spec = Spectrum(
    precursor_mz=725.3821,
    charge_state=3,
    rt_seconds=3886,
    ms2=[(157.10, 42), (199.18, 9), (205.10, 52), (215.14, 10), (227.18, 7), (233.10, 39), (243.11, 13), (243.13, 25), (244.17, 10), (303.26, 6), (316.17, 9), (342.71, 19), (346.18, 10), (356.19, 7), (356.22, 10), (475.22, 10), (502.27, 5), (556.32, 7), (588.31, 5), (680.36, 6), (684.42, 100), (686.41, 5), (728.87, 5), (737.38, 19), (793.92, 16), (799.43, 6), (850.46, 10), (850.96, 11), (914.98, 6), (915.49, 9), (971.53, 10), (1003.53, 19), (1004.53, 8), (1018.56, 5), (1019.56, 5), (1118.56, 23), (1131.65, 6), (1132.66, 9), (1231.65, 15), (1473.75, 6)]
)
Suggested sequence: TMLELINQLDGFDPRGNIK (99%)
Cleavages seen: 10 of 18; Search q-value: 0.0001; From protein: 26S proteasome regulatory subunit 7 (PSMC2, P35998); Protein's organism: Homo sapiens; Neutral mass: 2173.124 Da
Fragment annotation:
LI-CO internal 199.18
a2 205.10
LE-CO internal 215.14
LI internal 227.18
b2 233.10
NQ internal 243.11
LE internal 243.13
y6(2+) 342.71
b3 346.18
INQ internal 356.19
LEL internal 356.22
b4 475.22
y9(2+) 502.27
b5 588.31
y12(2+) 680.36
y6 684.42
y13-NH3(2+) 728.87
y13(2+) 737.38
y14(2+) 793.92
y15(2+) 850.46
y15(2+) M+1 850.96
y16(2+) 914.98
y16(2+) M+1 915.49
y17(2+) 971.53
y9 1003.53
y10 1118.56
y11 1231.65
y13 1473.75

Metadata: Sample: Homo sapiens. Conditions of this sample: strain: U2OS; material: cells (histone gel bands from total extract). Proteins were proteolysed with trypsin. Instrument: Q Exactive HF (fragmentation by HCD).